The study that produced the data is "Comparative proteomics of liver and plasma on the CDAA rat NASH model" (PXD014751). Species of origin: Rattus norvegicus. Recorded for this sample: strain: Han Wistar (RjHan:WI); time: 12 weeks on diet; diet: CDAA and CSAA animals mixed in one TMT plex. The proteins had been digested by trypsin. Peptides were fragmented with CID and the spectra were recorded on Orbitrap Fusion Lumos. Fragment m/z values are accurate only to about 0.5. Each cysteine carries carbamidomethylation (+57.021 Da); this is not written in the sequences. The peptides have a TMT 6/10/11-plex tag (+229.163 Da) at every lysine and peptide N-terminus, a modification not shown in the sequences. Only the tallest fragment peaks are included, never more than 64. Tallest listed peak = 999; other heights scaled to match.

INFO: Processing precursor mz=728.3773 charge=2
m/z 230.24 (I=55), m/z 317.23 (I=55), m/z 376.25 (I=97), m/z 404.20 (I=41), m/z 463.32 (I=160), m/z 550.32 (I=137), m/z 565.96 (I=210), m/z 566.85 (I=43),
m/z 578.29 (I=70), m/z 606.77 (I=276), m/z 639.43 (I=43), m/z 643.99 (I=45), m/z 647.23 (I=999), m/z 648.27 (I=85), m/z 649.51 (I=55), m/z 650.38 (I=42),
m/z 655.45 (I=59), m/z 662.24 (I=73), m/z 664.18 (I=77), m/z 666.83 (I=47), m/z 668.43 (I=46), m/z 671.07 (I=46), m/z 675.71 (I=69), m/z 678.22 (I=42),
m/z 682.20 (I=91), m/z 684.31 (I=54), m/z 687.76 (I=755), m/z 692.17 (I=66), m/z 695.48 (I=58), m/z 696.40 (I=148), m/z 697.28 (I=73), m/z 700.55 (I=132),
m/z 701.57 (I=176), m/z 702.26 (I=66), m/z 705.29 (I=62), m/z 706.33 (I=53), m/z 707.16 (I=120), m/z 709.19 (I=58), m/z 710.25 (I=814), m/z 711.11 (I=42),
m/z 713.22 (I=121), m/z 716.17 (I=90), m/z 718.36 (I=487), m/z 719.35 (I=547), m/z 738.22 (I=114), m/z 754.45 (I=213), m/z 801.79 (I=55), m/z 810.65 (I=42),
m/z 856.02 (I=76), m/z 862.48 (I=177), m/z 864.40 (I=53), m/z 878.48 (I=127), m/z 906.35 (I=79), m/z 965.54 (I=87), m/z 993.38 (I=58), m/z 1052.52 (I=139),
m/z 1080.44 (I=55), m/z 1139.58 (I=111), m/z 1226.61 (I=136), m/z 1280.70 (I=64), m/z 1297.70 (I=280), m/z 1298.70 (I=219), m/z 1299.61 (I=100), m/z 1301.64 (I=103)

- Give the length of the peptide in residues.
  Peptide length = 10 residues.

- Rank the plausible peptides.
  SSSSCPASSK - 99%

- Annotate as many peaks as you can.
  b1 (317.23), y1 or a2 (376.25), b2 (404.20), y2 (463.32), y3 (550.32), b4 (578.29), y5 (718.36), parent-H2O^2+ (719.35), b5 (738.22), y6 (878.48), b7 (906.35), y7 (965.54), b8 (993.38), y8 (1052.52), b9 (1080.44), y9 (1139.58)

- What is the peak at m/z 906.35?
  The annotation at m/z 906.35 is b7, which stands for the first 7 residues (SSSSCPA), charge 1+.

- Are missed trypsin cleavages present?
  None were missed.